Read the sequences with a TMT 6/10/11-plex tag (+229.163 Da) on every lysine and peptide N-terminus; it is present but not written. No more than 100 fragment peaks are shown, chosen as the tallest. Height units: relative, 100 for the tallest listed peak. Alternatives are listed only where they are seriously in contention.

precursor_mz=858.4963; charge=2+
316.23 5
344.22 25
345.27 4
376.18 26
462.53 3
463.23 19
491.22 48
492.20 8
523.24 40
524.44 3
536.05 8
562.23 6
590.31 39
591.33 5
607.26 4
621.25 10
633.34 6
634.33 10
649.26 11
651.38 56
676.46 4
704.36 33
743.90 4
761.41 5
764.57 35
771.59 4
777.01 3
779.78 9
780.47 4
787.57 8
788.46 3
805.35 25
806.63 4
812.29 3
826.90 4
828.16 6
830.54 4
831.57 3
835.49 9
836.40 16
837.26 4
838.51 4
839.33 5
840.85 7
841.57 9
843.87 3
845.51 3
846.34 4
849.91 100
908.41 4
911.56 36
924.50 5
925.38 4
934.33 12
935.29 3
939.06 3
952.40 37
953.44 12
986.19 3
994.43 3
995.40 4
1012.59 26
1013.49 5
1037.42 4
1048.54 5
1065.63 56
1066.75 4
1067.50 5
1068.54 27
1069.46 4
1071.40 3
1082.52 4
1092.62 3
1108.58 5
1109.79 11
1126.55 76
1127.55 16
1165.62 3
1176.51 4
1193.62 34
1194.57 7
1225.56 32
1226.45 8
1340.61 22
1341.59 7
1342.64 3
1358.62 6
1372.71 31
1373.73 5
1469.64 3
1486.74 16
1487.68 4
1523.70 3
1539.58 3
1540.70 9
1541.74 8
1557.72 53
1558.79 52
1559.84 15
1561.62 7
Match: NFVNTFIQFK (near certain)
PTMs: only the fixed ones
Calculated mass: 1714.9812 Da
Precursor error: -1.8 ppm
Bond coverage: 9 of 9
Measured neutral mass: 1714.978 Da
Order not fixed by the main ion series: none
Annotated peaks: a1 = 316.23, b1 = 344.22, y1 = 376.18, a2 = 463.23, b2 = 491.22, b2 isotope = 492.20, y2 = 523.24, a3 = 562.23, b3 = 590.31, b3 isotope = 591.33, y3-H2O = 633.34, y3-NH3 = 634.33, y3 = 651.38, b4 = 704.36, y4 = 764.57, b5 = 805.35, prec-H2O 2+ = 849.91, y5 = 911.56, a6 = 924.50, b6-H2O = 934.33, b6-H2O isotope = 935.29, b6 = 952.40, b6 isotope = 953.44, y6 = 1012.59, y6 isotope = 1013.49, b7-NH3 = 1048.54, b7 = 1065.63, b7 isotope = 1066.75, y7-H2O = 1108.58, y7 = 1126.55, y7 isotope = 1127.55, a8 = 1165.62, b8-NH3 = 1176.51, b8 = 1193.62, b8 isotope = 1194.57, y8 = 1225.56, y8 isotope = 1226.45, b9 = 1340.61, b9 isotope = 1341.59, y9 = 1372.71, y9 isotope = 1373.73

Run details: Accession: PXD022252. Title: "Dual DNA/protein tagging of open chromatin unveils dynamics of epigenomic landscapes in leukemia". Taxonomy: Homo sapiens. Protease: trypsin. Fragmentation was carried out by CID, with LTQ Orbitrap as the instrument. Fragment tolerance: 0.5 m/z.